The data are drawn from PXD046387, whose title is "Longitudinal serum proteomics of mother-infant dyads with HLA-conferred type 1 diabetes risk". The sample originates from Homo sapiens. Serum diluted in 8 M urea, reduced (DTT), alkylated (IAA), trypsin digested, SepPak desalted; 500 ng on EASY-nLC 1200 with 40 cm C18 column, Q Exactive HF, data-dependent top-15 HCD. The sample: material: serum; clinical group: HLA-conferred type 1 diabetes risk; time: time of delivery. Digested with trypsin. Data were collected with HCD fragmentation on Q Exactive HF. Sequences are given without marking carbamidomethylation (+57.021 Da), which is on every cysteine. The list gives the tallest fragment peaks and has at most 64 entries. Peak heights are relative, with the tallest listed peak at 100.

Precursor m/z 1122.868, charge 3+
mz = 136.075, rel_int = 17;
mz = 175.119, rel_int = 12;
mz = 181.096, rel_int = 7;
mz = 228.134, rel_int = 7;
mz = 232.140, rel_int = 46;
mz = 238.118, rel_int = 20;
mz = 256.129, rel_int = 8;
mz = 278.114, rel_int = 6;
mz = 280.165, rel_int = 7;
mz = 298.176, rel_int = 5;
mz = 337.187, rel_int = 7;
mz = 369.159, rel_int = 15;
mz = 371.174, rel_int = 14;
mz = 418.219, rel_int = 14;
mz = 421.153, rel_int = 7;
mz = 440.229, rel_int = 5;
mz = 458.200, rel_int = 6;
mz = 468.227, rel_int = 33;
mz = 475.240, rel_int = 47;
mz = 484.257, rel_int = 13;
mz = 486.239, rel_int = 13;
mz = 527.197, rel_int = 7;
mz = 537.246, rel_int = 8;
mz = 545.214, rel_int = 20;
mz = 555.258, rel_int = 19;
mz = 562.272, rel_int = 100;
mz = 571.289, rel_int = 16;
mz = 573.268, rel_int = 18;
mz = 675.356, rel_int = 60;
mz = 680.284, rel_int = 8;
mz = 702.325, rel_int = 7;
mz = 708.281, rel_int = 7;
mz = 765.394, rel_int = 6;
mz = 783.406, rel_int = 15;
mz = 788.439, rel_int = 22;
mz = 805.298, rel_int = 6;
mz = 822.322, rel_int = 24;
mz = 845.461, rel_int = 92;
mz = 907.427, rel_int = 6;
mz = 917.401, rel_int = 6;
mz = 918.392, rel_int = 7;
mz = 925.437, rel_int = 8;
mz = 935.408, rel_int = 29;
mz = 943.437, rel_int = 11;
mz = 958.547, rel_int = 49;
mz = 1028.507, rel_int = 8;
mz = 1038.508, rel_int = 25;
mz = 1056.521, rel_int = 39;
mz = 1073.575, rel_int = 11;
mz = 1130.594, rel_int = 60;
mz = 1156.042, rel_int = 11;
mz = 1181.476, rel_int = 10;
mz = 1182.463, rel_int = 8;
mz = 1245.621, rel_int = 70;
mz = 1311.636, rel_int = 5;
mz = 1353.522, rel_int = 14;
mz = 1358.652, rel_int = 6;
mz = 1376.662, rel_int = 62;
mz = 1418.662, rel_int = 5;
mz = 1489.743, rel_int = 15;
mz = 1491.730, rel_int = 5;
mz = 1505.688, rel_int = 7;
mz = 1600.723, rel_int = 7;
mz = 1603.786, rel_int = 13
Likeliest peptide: MGPTVSPICLPGTSSDYNLMDGDLGLISGWGR
P(correct): 99%
Runners-up: nothing close
Chemical formula: C145H228N38O48S3
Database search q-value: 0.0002
Source protein: Complement C1s subcomponent (C1S, P09871)
Location: 541-572
Organism: Homo sapiens
Residues the ladder does not order: M1-V5, P7-I8, P11-T13, S14-D16
What each peak is: 136.075 imm. Y, 175.119 y1, 228.134 internal-NL, 232.140 y2, 238.118 internal-GPT-H2O, 256.129 internal-GPT, 278.114 internal-YN, 280.165 internal-PTV-H2O, 298.176 internal-PTV, 369.159 b4-H2O, 371.174 internal-PIC, 418.219 y3, 468.227 b5-H2O, 475.240 y4, 484.257 internal-PICL, 486.239 b5, 555.258 b6-H2O, 562.272 y5, 573.268 b6, 675.356 y6, 765.394 b8-H2O, 783.406 b8, 788.439 y7, 845.461 y8, 943.437 b9, 958.547 y9, 1038.508 b10-H2O, 1056.521 b10, 1073.575 y10, 1130.594 y11, 1156.042 y22²⁺, 1245.621 y12, 1311.636 b13, 1358.652 y13-H2O, 1376.662 y13, 1489.743 y14, 1600.723 b16, 1603.786 y15